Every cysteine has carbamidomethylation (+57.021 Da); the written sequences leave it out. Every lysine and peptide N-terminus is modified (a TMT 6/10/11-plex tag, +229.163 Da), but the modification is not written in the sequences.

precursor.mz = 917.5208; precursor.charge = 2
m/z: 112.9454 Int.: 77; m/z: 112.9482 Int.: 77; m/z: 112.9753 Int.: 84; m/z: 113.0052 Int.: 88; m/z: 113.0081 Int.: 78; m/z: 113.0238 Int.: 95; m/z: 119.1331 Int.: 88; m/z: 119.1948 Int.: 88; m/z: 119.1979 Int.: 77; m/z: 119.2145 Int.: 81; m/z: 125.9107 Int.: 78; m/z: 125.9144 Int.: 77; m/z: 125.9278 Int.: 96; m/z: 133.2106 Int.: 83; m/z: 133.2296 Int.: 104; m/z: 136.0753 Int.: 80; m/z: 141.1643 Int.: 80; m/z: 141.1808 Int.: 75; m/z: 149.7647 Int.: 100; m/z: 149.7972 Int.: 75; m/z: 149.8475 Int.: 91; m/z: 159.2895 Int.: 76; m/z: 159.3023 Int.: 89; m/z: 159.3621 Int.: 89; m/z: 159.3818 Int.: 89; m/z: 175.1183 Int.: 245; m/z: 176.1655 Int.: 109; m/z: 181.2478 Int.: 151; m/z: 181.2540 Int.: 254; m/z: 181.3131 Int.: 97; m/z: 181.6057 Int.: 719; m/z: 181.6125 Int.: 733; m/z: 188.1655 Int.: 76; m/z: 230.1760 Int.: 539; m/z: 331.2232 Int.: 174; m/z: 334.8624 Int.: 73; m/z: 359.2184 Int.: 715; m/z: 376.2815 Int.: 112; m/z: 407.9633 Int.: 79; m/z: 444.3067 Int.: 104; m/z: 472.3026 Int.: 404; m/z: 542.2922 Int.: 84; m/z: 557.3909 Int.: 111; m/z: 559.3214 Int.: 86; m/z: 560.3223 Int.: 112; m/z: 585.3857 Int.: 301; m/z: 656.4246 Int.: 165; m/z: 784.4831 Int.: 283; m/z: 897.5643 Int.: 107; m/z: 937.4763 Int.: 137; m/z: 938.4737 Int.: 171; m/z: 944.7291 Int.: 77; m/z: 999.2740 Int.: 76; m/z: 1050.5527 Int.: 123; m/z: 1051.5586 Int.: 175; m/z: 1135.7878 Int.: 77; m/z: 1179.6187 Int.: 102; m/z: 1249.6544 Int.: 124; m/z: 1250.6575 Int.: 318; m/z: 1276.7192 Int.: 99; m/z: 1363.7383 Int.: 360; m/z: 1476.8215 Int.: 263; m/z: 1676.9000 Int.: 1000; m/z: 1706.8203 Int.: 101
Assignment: EILAQLSQYPVSTR
Est. probability: 0.99
Chemical formula: C79[13C]4H137N20[15N]O25; Calculated monoisotopic mass: 1833.0199 Da; Precursor error: +3.9 ppm; Matched intensity: 29%; Precursor neutral mass: 1833.027 Da
Marked peaks:
  175.1183 y1
  559.3214 y5
  937.4763 y8
  1050.5527 y9
  1249.6544 y11
  359.2184 b1
  472.3026 b2
  585.3857 b3
  656.4246 b4
  784.4831 b5
  897.5643 b6
  542.2922 y5-17
  331.2232 a1
  444.3067 a2
  557.3909 a3
  136.0753 Imm-Y

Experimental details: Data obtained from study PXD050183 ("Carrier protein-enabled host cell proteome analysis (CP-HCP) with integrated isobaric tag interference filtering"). Sample origin: Escherichia coli. Conditions of this sample: strain: DH5-alpha; material: cell lysate digest; medium: LB broth. The peptides come from proteins digested with trypsin. Acquired on Orbitrap Fusion with HCD.